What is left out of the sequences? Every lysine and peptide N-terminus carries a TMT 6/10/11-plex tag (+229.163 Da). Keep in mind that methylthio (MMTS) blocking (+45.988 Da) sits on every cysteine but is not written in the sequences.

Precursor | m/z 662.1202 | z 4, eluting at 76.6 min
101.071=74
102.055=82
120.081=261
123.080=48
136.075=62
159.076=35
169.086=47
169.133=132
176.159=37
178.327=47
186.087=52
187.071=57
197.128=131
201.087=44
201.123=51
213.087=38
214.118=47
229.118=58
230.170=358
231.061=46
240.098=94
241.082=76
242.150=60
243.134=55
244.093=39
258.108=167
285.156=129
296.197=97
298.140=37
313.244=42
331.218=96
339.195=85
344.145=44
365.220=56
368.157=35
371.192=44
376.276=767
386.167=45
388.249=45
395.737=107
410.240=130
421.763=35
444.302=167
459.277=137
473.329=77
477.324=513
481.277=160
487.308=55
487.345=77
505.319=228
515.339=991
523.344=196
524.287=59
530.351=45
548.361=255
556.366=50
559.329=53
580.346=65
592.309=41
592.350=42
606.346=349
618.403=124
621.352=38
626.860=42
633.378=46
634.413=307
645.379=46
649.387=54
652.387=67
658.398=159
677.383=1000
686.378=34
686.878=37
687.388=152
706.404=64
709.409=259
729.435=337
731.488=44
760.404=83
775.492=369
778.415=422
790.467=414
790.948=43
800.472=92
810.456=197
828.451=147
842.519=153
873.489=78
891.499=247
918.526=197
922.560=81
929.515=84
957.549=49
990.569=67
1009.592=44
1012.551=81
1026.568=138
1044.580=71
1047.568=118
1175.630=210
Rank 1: ASAFALQEQPVVNAVIDDATK (confidence 0.99)
Modified residues: only the fixed ones; Formula: C112[13C]8H195N27[15N]2O37; Calculated mass: 2644.4478 Da; Mass error: +1.5 ppm; Share of listed intensity explained: 48%; Protein match: Dihydrolipoyllysine-residue succinyltransferase component of 2-oxoglutarate dehydrogenase complex, mitochondrial (Dlst, Q9D2G2); Order taken from the database: A1-A3, P10-A14
Peak annotations:
m/z 101.071: imm. Q
m/z 102.055: imm. E
m/z 120.081: imm. F
m/z 230.170: cleaved tag
m/z 285.156: int VNA
m/z 296.197: int PVV
m/z 344.145: int IDD
m/z 368.157: int QEQ-H2O
m/z 371.192: int LQE
m/z 376.276: y1+
m/z 386.167: int QEQ
m/z 410.240: int PVVN
m/z 459.277: b3+
m/z 477.324: y2+
m/z 481.277: int PVVNA
m/z 530.351: y3-H2O+
m/z 548.361: y3+
m/z 580.346: int PVVNAV
m/z 606.346: b4+
m/z 645.379: y4-H2O+
m/z 649.387: a5+
m/z 677.383: b5+
m/z 760.404: y5-H2O+
m/z 778.415: y5+
m/z 790.467: b6+
m/z 790.948: y13-H2O++
m/z 873.489: y6-H2O+
m/z 891.499: y6+
m/z 918.526: b7+
m/z 990.569: y7+
m/z 1044.580: y8-NH3+
m/z 1047.568: b8+
m/z 1175.630: b9+

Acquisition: Biological source: Mus musculus. Recorded for this sample: strain: C57BL/6J; material: quadriceps muscle; extract: TiO2 phosphopeptide enrichment (acetyl-lysine flow-through); sex: male; mixed groups: young, aged, aged + Corylin, pooled reference. The digestion used trypsin. Acquisition was done on Orbitrap Fusion Lumos.